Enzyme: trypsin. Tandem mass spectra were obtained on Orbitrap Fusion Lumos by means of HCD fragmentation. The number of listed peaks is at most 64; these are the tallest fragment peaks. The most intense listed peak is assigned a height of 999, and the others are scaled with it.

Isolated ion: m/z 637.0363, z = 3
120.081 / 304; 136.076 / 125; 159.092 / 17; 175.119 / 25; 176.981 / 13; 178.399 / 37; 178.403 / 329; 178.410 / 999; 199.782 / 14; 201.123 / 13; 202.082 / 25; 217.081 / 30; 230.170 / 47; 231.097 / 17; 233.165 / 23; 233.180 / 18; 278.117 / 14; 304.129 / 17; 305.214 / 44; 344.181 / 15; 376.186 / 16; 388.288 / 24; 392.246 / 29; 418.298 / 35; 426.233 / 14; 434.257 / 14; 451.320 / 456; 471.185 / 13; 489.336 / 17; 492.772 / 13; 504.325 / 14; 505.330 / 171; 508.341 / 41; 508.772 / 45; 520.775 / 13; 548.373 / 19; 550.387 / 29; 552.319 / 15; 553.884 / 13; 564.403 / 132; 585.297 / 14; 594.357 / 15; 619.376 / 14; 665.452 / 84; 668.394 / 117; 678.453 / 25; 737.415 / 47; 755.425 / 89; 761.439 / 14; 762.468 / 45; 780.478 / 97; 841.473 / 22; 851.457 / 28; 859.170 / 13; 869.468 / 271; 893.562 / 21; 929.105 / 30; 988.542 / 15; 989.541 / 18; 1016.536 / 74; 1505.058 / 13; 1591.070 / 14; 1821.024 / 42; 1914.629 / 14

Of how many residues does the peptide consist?
Its length is 11 residues.

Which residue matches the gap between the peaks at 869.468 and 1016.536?
The peaks are 147.068 apart, matching phenylalanine (F) with residue mass 147.068.

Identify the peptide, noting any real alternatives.
(+304.21)-SLYSNFLDTLK(+304.21), 0.99

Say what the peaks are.
y1	451.320
y2	564.403
y3	665.452
y4	780.478
y5	893.562
b1	392.246
b2	505.330
b3	668.394
b4	755.425
b5	869.468
b6	1016.536
y4-H2O	762.468
b4-H2O	737.415
b5-H2O	851.457
a5	841.473
a6	988.542
int SN	202.082
int DT	217.081
int FLD	376.186
F immonium	120.081
Y immonium	136.076
tag ion	305.214

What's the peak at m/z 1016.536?
Ion: b6. m/z: 1016.536. Corresponds to the first 6 residues (SLYSNF), charge 1+.

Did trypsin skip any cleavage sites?
None.